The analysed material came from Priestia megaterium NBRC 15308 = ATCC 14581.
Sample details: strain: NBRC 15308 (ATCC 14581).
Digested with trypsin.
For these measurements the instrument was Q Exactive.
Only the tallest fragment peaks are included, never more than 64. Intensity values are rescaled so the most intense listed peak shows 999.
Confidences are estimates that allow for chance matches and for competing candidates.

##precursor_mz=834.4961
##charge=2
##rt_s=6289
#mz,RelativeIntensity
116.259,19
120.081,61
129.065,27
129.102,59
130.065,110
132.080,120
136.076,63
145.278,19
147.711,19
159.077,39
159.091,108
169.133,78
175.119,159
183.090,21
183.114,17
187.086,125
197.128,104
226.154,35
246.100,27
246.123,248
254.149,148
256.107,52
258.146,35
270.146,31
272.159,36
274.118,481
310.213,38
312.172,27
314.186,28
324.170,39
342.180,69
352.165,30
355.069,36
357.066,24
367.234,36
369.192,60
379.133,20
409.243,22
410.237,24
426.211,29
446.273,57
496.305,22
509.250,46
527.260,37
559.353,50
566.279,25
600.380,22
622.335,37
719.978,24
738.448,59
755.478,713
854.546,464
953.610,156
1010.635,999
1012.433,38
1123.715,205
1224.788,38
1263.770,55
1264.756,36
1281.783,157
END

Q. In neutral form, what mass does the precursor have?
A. Neutral mass: 1666.978 Da; formula: (m/z − 1.00728) × 2.

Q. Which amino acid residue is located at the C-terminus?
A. R = arginine.

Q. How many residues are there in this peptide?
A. It has 16 residues.

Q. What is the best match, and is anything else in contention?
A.
* SWLGTLGVVPVISALR: confident, 99%

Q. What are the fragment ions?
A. 159.077 is internal-GT, 159.091 is imm(W), 169.133 is internal-VP-28, 175.119 is y1, 197.128 is internal-VP, 246.123 is a2, 254.149 is internal-LGT-18, 256.107 is b2-18, 272.159 is internal-LGT, 274.118 is b2, 310.213 is internal-PVI, 369.192 is b3-18, 426.211 is b4-18, 446.273 is y4, 527.260 is b5-18, 559.353 is y5, 738.448 is y7-17, 755.478 is y7, 854.546 is y8, 953.610 is y9, 1010.635 is y10, 1123.715 is y11, 1263.770 is y13-18, 1264.756 is y13-17, 1281.783 is y13

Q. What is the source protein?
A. Glutamyl-tRNA reductase (hemA, Q8GCB0), residues 334 to 349.

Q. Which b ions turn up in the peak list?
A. b2.